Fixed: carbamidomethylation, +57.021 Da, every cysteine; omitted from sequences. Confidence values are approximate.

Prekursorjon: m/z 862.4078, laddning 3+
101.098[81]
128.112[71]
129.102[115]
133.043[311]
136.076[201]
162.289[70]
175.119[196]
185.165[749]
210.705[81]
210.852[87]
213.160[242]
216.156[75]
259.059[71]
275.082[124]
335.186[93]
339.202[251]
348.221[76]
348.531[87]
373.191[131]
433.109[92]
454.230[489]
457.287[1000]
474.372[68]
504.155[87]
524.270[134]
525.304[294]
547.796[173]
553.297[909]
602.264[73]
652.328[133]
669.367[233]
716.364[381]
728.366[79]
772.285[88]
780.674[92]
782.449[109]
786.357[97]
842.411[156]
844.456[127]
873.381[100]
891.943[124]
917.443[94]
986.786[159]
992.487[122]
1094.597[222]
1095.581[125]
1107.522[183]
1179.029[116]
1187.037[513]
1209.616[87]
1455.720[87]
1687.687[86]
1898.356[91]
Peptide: VICNDNSVVECSNPSQLPDPGKR (very strong, 99%)
Modified residues: only the fixed ones; Mass error: +0.2 ppm; Bonds covered: 11 of 22; Stretches of unproven order: V1-I2, N4-D5, N6-S7, V9-E10, C11-N13, P14-Q16, P18-D19, P20-K22
Ions assigned:
101.098[81] <n/a>
128.112[71] <n/a>
129.102[115] <n/a>
133.043[311] <imm. C(cam)>
136.076[201] <n/a>
162.289[70] <n/a>
175.119[196] <y1>
185.165[749] <a2>
210.705[81] <n/a>
210.852[87] <n/a>
213.160[242] <b2>
216.156[75] <n/a>
259.059[71] <n/a>
275.082[124] <int(CN)>
335.186[93] <y6 2+>
339.202[251] <int(QLP)>
348.221[76] <n/a>
348.531[87] <n/a>
373.191[131] <b3>
433.109[92] <n/a>
454.230[489] <int(QLPD)>
457.287[1000] <y4>
474.372[68] <n/a>
504.155[87] <int(CNDN)>
524.270[134] <n/a>
525.304[294] <n/a>
547.796[173] <y10 2+>
553.297[909] <n/a>
602.264[73] <b5>
652.328[133] <y6-NH3>
669.367[233] <y6>
716.364[381] <n/a>
728.366[79] <y13 2+>
772.285[88] <n/a>
780.674[92] <n/a>
782.449[109] <y7>
786.357[97] <n/a>
842.411[156] <y15 2+>
844.456[127] <n/a>
873.381[100] <n/a>
891.943[124] <y16 2+>
917.443[94] <n/a>
986.786[159] <n/a>
992.487[122] <y18 2+>
1094.597[222] <y10>
1095.581[125] <n/a>
1107.522[183] <n/a>
1179.029[116] <n/a>
1187.037[513] <y21 2+>
1209.616[87] <n/a>
1455.720[87] <y13>
1687.687[86] <n/a>
1898.356[91] <n/a>

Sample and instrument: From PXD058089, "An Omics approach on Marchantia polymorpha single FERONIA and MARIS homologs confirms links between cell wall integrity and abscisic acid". Material from Marchantia polymorpha was analysed. Sample conditions: run type: fraction series; material: thallus with rhizoids; pooled conditions: Tak-1, Tak-2, Mpfer-1, Mpmri-1; extract: strong cation exchange fractionation; fraction: SCX fraction 6. Protease used: trypsin. Acquired on Q Exactive Plus with HCD.